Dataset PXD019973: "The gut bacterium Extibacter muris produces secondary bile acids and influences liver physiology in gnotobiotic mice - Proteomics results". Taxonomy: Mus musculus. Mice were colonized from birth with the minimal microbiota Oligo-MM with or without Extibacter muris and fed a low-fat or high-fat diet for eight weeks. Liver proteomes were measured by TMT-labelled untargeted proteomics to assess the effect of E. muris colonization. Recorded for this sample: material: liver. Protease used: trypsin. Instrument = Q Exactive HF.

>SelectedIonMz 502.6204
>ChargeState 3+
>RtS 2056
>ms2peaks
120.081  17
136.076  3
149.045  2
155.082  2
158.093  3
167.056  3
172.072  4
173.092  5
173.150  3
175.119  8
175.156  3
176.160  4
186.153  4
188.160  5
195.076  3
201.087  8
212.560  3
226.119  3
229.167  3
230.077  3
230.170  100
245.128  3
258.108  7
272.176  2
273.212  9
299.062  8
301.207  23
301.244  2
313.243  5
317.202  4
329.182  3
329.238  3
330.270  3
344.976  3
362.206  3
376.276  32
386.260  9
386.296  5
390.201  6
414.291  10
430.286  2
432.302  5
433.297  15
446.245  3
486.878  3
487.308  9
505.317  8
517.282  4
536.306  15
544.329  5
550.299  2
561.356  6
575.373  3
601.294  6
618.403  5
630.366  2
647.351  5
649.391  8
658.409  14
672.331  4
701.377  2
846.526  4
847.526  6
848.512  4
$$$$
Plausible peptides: {"GGGGDFK[TMT6plex]PQGK[TMT6plex]": 0.99}
PTMs: a TMT 6/10/11-plex tag on K7 and a TMT 6/10/11-plex tag on K11
Elemental formula: C61[13C]8H110N16[15N]2O19
Precursor error: -0.7 ppm
Explained intensity: 41%
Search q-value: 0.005
Taxon: Mus musculus
Annotation:
immonium F 120.081
b3 172.072
intact tag 230.170
y1 376.276
y2 433.297
y3-NH3 544.329
y3 561.356
y4 658.409